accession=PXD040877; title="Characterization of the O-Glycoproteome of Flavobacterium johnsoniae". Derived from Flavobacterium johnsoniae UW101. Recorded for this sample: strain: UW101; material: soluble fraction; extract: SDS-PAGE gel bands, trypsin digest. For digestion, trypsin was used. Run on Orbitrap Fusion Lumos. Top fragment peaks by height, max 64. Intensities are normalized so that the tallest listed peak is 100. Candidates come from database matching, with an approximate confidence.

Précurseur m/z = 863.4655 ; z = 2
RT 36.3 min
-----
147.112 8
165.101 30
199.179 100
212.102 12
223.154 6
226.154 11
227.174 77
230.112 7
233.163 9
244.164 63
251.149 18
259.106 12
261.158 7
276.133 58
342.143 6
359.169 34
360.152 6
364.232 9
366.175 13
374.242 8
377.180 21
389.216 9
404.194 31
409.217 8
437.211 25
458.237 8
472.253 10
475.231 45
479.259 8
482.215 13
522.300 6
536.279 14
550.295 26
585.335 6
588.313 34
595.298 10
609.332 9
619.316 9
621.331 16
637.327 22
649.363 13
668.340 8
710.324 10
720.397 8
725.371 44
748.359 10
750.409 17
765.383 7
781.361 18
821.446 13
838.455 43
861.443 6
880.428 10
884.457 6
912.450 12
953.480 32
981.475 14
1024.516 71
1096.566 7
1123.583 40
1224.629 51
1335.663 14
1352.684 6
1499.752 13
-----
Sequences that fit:
1) IIFQTVADLHIAC(+57.02)PK - firm
PTMs: carbamidomethylation on C13 | Chemical formula: C79H128N20O21S | Theoretical neutral mass: 1724.9284 Da | Error: -6.9 ppm | Cleavages seen: 13 of 14 | Measured neutral mass: 1724.916 Da
Peak identities: 147.112 y1+ | 199.179 a2+ | 212.102 internal QT-H2O | 223.154 internal LH-CO | 226.154 y2-H2O+ | 227.174 b2+ | 230.112 internal QT | 233.163 internal IF-CO | 244.164 y2+ | 251.149 internal LH | 261.158 internal IF | 276.133 internal FQ | 359.169 internal FQT-H2O | 364.232 internal LHI | 366.175 internal DLH | 374.242 b3+ | 377.180 internal FQT | 389.216 internal IFQ | 404.194 y3+ | 437.211 internal ADLH | 475.231 y4+ | 479.259 internal DLHI | 482.215 internal HIAC(+57.02) | 585.335 b5-H2O+ | 588.313 y5+ | 668.340 y12-NH3++ | 725.371 y6+ | 838.455 y7+ | 953.480 y8+ | 1024.516 y9+ | 1123.583 y10+ | 1224.629 y11+ | 1335.663 y12-NH3+ | 1352.684 y12+ | 1499.752 y13+